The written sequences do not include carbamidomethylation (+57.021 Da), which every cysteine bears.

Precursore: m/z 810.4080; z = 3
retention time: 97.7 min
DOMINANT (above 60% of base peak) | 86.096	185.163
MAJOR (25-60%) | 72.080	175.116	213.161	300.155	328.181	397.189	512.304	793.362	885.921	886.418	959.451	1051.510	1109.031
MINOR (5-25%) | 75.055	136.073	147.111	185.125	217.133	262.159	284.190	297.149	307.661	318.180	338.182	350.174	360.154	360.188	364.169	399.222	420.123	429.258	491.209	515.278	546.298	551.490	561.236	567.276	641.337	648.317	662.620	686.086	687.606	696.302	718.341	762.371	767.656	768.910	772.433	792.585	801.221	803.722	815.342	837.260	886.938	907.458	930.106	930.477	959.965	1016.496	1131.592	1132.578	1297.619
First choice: no peptide assigned
Precursor neutral mass: 2428.202 Da

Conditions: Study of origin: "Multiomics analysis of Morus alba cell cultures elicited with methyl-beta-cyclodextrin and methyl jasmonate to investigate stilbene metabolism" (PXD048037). Biological source: Morus alba. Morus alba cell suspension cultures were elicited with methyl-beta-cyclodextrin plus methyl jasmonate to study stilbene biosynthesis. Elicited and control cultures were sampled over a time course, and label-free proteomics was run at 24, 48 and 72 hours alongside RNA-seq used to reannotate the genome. The sample: material: suspension culture cells; extract: total protein, phenol extraction, tryptic digest. The protease used was trypsin. Fragment spectra were generated by CID and measured on 6550 iFunnel Q-TOF LC/MS.